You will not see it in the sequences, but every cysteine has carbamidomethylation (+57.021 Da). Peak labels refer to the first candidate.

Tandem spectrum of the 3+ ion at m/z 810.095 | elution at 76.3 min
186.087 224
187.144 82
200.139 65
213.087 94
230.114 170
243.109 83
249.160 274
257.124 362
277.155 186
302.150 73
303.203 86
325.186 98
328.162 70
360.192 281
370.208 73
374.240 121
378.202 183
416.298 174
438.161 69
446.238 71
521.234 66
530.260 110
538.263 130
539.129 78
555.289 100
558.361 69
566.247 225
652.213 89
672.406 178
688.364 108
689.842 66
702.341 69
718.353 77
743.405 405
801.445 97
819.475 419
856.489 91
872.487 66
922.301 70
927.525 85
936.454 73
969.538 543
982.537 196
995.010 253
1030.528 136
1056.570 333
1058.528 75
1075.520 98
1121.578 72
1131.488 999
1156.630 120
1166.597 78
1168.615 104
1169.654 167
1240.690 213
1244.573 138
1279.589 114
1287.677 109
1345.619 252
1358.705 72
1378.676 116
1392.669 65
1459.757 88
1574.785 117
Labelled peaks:
y(4) 446.238
y(6) 688.364
y(7) 801.445
y(8) 872.487
y(9) 969.538
y(10) 1056.570
y(11) 1169.654
y(12) 1240.690
b(2) 186.087
b(5) 555.289
b(6) 718.353
b(9) 1075.520
b(13) 1459.757
b(5)-NH3 538.263
internal IYT-H2O 360.192
internal IYT 378.202
internal YTQQ 521.234
Proposed peptide: QGQQIYTQQIALSPALLEAAER, very high
Bonds covered: 12 of 21 | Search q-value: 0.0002 | Protein match: beta-galactosidase (PBR_1222, D8DV22) | Species: Segatella baroniae
Probably mixed in: ANAIAPGFIDTAMTQALPDDIRK, charge 3, m/z 810.42; its peaks: b(3) 257.124, b(4) 370.208, y(3) 416.298, y(6) 743.405, y(7) 856.489, y(8) 927.525, y(10) 1156.630, y(11) 1287.677, y(12) 1358.705, y(14) 1574.785

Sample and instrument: This one is from Segatella baroniae B14. Proteins were cut into peptides with trypsin. Instrument: Q Exactive HF (fragmentation by HCD).